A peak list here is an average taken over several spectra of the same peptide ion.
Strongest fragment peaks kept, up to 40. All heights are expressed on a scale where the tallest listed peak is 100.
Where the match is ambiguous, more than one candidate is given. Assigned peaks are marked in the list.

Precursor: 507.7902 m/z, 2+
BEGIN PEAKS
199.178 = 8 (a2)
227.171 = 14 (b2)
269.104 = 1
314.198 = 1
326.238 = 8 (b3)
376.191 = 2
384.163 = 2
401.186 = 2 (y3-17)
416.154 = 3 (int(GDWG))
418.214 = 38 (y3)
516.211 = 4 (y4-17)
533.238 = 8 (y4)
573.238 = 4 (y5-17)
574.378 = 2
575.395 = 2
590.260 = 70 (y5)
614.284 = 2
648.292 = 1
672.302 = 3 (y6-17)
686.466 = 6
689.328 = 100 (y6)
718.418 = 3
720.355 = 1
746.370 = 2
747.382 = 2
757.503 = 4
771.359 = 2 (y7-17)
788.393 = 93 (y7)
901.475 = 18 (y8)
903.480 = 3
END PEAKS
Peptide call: LLVVGDWGR - secure
Mods: none; Calculated monoisotopic mass: 1013.5658 Da; Cleavages seen: 6 of 8; Order not shown by the fragments: W7-R9

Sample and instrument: Sample origin: Zea mays. Precursor fragmentation: CID.